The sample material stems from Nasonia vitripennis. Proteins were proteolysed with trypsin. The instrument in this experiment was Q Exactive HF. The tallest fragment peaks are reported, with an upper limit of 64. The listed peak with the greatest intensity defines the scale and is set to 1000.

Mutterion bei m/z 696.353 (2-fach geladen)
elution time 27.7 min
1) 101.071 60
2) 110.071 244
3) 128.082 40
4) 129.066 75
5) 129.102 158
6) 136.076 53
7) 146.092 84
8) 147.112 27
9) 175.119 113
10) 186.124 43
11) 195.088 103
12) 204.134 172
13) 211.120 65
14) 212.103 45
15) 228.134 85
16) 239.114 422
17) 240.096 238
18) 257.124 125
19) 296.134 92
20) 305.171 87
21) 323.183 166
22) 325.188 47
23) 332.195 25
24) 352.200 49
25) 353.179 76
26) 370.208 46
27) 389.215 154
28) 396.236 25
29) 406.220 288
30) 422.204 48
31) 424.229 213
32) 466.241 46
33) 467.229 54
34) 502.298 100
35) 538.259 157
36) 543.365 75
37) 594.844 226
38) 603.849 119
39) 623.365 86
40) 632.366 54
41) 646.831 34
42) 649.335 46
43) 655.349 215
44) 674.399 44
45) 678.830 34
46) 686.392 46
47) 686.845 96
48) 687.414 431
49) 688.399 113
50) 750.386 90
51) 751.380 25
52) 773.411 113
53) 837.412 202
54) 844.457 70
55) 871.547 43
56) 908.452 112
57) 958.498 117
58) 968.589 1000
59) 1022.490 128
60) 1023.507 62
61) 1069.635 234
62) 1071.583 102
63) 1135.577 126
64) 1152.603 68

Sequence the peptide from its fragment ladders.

Precursor at m/z 696.353 and 2+, hence neutral mass 1390.691 Da.

y series, C-terminal end first, starting from the mass of water plus a proton (19.018):
y1 147.112: +128.094 = K
y2 204.134: +57.022 = G
y3 332.195: +128.061 = Q
y4 389.215: +57.020 = G
y5 502.298: +113.083 = L/I
y6 649.335: +147.037 = M(+15.99)
y7 750.386: +101.051 = T
y8 837.412: +87.026 = S
y9 908.452: +71.040 = A
y10 1022.490: +114.038 = N
y11 1135.577: +113.087 = L/I
The gap from the last y ion to the whole peptide (MH+) is 256.12, which corresponds to possibly Q + Q

For the b series, read from the N-terminus and start from a proton (1.007):
b2 257.124: +256.117 = possibly Q + Q
b3 370.208: +113.084 = L/I

Reading, N- to C-terminus: <gap 256.117>LNASTM[+15.9949]LGQGK (unresolved stretches are given as masses). L stands for leucine or isoleucine, which have the same mass.

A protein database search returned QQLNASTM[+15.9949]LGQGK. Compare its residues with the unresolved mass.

256.117 = QQ (calculated 256.117)
Peptide mass: 1390.687 Da (calculated).

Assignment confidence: 99%
Ions assigned:
ion	m/z
y1	147.112
y2	204.134
y3	332.195
y4	389.215
y5	502.298
y6	649.335
y7	750.386
y8	837.412
y9	908.452
y10	1022.490
y11	1135.577
b2	257.124
b3	370.208
y1-18	129.102
y8-64	773.411
y9-64	844.457
y10-64	958.498
y11-64	1071.583
b2-18	239.114
b2-17	240.096
b3-18	352.200
b3-17	353.179
b4-18	466.241
b4-17	467.229
b5-17	538.259
a1	101.071
Further peaks fit a co-eluting peptide: KGHTPSQIGVVLR (2+), giving y1 175.119, b2 186.124, b3 323.183, b4 424.229, y5 543.365, y9 968.589, y10 1069.635